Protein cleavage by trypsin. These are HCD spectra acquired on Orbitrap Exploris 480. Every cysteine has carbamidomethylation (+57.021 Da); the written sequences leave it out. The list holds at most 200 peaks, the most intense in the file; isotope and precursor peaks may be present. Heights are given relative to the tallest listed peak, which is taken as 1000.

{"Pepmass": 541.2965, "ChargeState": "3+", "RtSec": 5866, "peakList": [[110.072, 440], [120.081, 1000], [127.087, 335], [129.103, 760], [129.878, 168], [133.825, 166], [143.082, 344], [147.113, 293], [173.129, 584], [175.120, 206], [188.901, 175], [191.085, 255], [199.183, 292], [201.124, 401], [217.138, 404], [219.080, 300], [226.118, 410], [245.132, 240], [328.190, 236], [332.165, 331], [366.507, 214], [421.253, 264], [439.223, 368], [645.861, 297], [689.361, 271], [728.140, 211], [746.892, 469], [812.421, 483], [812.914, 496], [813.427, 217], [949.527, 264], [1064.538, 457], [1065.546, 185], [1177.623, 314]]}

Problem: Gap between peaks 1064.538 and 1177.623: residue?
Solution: With a residue mass of 113.084, leucine or isoleucine (L/I) matches the gap of 113.085.

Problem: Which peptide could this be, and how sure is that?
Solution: ISMLLDFIHIYEK
How sure: 99%
Not ruled out: -

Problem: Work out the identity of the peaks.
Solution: 110.072 is Imm-H | 120.081 is Imm-F | 129.103 is y1-H2O | 147.113 is y1 | 173.129 is a2 | 191.085 is int SM-CO | 201.124 is b2 | 217.138 is int ML-CO | 219.080 is int SM | 245.132 is int ML | 332.165 is b3 | 439.223 is y3 | 645.861 is y10++ | 689.361 is y5 | 949.527 is y7 | 1064.538 is y8 | 1065.546 is y8 iso1 | 1177.623 is y9

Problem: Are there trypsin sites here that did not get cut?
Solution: Zero.

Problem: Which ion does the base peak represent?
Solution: m/z 120.081 is Imm-F: the immonium ion of phenylalanine.

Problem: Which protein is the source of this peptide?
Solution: Alpha-fetoprotein-like (LOC110089944, A0A6J0VBV7, Pogona vitticeps), residues 173 to 185.

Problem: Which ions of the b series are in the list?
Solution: b2 and b3.